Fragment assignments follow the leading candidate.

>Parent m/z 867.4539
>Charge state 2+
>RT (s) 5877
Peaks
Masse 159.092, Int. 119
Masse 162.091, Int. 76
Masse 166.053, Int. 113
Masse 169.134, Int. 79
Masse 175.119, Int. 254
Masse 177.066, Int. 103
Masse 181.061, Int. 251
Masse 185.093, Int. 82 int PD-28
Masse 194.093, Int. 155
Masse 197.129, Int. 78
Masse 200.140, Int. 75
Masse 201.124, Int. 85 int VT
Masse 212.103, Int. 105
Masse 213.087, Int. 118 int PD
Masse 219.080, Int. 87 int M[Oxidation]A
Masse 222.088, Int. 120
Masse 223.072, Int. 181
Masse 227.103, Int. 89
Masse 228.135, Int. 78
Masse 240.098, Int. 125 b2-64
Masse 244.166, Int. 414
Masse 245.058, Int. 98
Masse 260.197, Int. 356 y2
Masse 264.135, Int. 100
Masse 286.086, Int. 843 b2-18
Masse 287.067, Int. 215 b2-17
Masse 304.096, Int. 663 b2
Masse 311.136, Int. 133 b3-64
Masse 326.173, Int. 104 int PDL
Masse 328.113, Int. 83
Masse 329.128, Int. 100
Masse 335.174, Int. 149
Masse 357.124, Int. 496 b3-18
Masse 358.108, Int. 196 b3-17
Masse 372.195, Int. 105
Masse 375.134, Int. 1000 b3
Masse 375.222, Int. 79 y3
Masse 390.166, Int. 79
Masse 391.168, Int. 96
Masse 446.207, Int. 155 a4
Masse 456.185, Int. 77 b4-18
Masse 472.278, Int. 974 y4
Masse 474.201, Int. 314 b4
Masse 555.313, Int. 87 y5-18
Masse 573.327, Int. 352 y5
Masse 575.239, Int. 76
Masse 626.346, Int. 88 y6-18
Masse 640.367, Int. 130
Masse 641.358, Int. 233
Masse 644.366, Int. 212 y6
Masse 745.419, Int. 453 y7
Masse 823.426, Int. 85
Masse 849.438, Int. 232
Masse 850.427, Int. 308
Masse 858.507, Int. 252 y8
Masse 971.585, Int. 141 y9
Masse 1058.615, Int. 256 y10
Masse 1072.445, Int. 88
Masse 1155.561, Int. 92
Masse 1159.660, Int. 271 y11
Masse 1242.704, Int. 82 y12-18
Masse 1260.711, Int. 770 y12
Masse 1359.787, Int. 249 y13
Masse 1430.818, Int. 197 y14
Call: [Acetyl]-NM[Oxidation]AVTTSLITATPDLK - likely
Neutral mass: 1732.893 Da

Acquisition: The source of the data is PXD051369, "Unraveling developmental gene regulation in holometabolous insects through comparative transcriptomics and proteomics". Sample source (organism): Bombyx mori. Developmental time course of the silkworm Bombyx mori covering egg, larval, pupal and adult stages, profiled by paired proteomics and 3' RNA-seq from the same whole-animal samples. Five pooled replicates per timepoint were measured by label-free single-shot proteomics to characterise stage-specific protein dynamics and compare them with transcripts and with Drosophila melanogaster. Sample conditions: material: whole animal; time: pupa, day 3 post-pupation; stage: pupa. Proteolysis: trypsin. Spectra from Orbitrap Exploris 480, fragmentation method HCD.